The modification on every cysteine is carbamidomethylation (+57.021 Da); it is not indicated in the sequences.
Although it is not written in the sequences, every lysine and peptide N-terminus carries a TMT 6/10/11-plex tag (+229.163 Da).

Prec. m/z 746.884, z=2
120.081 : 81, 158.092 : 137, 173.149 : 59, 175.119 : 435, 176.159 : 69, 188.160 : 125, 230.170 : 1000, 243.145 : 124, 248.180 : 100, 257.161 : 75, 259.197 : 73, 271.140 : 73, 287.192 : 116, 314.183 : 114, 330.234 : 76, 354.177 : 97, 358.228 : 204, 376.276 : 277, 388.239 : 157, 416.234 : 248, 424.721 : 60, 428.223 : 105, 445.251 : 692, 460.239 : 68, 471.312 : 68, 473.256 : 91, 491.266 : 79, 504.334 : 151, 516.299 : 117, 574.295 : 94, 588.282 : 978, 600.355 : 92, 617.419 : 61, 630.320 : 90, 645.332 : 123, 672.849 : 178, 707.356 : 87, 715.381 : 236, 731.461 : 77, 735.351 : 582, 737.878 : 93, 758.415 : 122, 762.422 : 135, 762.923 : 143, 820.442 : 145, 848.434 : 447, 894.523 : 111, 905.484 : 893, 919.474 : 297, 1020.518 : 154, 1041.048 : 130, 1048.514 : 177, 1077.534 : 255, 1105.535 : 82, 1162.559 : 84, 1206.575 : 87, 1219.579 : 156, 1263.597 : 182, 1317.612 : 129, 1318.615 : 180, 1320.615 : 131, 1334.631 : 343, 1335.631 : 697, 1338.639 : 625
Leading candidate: GEGDFLAEGGGVR 99%
Bond coverage: 12 of 12
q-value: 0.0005
Species: Homo sapiens
Neutral mass: 1491.753 Da
Specificity: one end was not made by the enzyme
Order taken from the database: none
Ion assignments:
- 120.081: Imm-F
- 158.092: y1-NH3
- 175.119: y1
- 230.170: tag ion
- 257.161: y2-NH3
- 259.197: a1
- 271.140: int(GGGV)
- 287.192: b1
- 314.183: y3-NH3
- 388.239: a2
- 416.234: b2
- 428.223: y5-NH3
- 445.251: y5
- 473.256: b3
- 574.295: y6
- 588.282: b4
- 645.332: y7
- 707.356: a5
- 735.351: b5
- 737.878: prec-H2O++
- 758.415: y8
- 820.442: a6
- 848.434: b6
- 905.484: y9
- 919.474: b7
- 1020.518: y10
- 1048.514: b8
- 1077.534: y11
- 1105.535: b9
- 1162.559: b10
- 1206.575: y12
- 1219.579: b11

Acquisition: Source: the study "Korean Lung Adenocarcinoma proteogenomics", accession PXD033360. The specimen is from Homo sapiens. The sample: material: lung tissue; clinical group: never-smoker lung adenocarcinoma without EGFR or ALK alteration; extract: tryptic peptides, high-pH reversed-phase fraction, global proteome; fraction: 13. The protein sample was treated with trypsin for digestion. Run on Q Exactive, fragmented with HCD.